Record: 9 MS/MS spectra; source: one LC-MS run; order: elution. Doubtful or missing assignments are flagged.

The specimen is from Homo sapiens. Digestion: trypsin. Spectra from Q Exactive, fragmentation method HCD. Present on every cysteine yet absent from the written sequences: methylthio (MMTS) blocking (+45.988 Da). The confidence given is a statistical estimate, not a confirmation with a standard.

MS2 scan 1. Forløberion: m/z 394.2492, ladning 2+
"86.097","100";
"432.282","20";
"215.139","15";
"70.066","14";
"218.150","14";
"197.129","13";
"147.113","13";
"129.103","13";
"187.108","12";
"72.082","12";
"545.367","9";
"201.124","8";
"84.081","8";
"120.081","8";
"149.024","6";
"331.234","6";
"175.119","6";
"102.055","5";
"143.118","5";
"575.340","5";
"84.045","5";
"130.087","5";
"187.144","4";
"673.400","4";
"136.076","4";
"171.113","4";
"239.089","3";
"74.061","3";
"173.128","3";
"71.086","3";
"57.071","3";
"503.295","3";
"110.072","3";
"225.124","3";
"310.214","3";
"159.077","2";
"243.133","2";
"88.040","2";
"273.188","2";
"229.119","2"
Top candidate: ELITLAK
Chance of being right: 90%
Mods: none; Formula: C36H66N8O11; Explained intensity: 65%; Measured neutral mass: 786.484 Da
Fragment assignments:
86.097 → imm(L/I)
432.282 → y4
215.139 → a2
218.150 → y2
147.113 → y1
129.103 → y1-H2O
545.367 → y5
201.124 → y2-NH3
84.081 → imm(K-NH3)
331.234 → y3
102.055 → a1
84.045 → imm(E-H2O)
130.087 → y1-NH3
74.061 → imm(T)
225.124 → b2-H2O
243.133 → b2
273.188 → y5^2+

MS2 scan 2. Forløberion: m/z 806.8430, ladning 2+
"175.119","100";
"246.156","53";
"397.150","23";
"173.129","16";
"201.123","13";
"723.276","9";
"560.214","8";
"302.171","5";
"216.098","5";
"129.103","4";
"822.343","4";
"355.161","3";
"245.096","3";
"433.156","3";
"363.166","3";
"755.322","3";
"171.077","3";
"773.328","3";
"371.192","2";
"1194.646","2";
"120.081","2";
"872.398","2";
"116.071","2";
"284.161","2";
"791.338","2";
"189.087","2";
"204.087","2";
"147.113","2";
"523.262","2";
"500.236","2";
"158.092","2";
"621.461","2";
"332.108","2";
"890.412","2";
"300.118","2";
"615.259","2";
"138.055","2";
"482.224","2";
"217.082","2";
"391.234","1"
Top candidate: unassigned
Measured neutral mass: 1611.671 Da

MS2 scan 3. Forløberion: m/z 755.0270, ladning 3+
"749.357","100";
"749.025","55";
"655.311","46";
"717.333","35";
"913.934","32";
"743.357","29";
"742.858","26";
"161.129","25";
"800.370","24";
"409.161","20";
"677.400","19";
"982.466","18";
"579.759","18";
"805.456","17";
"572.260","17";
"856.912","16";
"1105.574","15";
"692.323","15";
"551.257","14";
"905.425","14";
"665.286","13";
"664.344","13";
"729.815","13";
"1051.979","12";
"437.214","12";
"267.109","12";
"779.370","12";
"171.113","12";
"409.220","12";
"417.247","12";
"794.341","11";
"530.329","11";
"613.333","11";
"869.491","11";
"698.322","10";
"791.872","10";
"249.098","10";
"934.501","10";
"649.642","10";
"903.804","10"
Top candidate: no peptide assigned
Measured neutral mass: 2262.059 Da

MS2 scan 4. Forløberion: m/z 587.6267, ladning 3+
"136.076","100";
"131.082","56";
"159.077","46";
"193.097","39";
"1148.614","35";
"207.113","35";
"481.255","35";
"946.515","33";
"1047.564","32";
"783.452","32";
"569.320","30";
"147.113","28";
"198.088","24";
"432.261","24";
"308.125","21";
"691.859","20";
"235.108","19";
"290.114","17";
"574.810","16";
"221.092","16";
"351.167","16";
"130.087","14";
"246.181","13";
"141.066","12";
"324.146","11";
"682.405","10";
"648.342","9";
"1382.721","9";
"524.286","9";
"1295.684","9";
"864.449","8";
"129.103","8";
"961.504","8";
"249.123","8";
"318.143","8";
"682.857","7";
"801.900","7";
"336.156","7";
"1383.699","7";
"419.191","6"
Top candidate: none found
Measured neutral mass: 1759.858 Da

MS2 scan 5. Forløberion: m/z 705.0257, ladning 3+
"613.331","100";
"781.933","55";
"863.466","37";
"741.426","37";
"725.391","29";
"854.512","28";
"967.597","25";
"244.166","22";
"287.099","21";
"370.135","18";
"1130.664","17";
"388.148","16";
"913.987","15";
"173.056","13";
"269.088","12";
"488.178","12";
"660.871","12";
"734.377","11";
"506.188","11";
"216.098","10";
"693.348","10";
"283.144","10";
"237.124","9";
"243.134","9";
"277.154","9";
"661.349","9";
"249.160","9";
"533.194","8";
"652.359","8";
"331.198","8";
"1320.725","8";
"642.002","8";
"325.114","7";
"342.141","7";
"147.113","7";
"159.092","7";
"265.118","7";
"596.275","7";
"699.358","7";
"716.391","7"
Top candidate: not identified
Measured neutral mass: 2112.055 Da

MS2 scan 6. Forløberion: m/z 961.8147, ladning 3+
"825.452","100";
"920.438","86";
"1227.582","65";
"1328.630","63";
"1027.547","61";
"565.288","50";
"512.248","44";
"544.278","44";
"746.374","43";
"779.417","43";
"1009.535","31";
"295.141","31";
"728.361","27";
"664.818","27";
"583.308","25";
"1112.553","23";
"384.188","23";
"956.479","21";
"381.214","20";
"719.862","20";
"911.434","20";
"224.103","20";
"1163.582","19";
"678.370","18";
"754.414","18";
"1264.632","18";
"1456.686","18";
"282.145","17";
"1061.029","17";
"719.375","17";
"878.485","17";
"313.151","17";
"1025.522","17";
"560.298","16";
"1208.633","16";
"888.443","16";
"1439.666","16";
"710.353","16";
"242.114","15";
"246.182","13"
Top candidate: not identified
Measured neutral mass: 2882.422 Da

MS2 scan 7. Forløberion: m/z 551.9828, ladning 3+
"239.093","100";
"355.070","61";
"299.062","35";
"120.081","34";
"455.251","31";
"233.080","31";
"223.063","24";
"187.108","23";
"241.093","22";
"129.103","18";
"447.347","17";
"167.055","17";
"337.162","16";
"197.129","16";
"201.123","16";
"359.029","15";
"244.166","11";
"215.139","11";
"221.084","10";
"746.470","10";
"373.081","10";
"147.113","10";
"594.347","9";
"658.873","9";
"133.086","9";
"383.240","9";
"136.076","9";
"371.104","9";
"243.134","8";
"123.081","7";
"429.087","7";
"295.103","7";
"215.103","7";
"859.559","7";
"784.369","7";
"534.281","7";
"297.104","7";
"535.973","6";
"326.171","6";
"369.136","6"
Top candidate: [Gln->pyro-Glu]-QILEDAAALIIHHVK
Chance of being right: 80%
Measured neutral mass: 1652.927 Da
Fragment assignments:
129.103 → y1-H2O
197.129 → a2
746.470 → y6
147.113 → y1
594.347 → y11^2+
658.873 → y12^2+
383.240 → y3
859.559 → y7

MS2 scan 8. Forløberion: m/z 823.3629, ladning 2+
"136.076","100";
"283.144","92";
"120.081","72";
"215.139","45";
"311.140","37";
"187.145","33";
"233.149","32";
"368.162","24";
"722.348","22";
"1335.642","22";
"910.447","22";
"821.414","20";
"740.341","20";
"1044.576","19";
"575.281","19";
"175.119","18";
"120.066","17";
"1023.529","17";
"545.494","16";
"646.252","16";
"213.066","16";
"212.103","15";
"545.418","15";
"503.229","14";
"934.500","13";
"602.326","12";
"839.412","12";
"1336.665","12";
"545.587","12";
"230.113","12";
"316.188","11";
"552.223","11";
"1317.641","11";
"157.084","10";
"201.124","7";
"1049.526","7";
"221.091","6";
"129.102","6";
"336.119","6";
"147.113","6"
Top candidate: no peptide assigned
Measured neutral mass: 1644.711 Da

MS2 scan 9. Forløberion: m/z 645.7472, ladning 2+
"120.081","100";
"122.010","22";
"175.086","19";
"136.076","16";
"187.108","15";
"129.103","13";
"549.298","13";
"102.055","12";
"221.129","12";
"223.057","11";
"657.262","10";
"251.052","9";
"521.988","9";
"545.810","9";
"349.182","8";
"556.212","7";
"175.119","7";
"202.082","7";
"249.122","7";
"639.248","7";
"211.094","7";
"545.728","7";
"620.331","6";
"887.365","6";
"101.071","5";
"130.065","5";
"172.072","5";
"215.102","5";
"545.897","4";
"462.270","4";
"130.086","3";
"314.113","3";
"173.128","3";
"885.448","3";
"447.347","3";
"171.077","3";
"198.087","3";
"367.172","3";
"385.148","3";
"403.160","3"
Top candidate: no peptide assigned
Measured neutral mass: 1289.480 Da